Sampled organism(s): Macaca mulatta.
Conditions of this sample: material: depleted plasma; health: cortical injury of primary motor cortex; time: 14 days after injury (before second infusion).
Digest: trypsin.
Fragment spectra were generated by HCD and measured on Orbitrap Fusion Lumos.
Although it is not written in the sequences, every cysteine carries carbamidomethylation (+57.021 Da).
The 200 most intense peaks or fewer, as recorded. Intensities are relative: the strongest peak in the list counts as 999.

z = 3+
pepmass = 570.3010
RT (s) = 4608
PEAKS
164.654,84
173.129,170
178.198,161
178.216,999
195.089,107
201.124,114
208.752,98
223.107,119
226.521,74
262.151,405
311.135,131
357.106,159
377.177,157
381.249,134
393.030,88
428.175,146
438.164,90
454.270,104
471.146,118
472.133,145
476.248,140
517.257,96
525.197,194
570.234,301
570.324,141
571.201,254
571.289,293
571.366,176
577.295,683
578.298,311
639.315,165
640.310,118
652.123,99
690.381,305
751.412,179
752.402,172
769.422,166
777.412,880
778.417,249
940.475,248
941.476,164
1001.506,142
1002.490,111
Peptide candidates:
1) QKNGIDIYSLTVDSR (99%)
Modified residues: none | Molecular formula: C73H121N21O26 | Theoretical neutral mass: 1707.8792 Da | Intensity explained: 52% | Bond coverage: 7 of 14 | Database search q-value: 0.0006 | Measured neutral mass: 1707.881 Da | Termini: one end was not made by the enzyme | Order not fixed by the main ion series: Q1-I7, S14-R15
What each peak is: internal SL-CO 173.129; internal SL 201.124; y2 262.151; y3 377.177; y4 476.248; y5 577.295; y5 13C 578.298; b6-NH3 639.315; y6 690.381; b7-H2O 751.412; b7-NH3 752.402; b7 769.422; y7 777.412; y7 13C 778.417; y8 940.475; y8 13C 941.476; b9-H2O 1001.506; b9-NH3 1002.490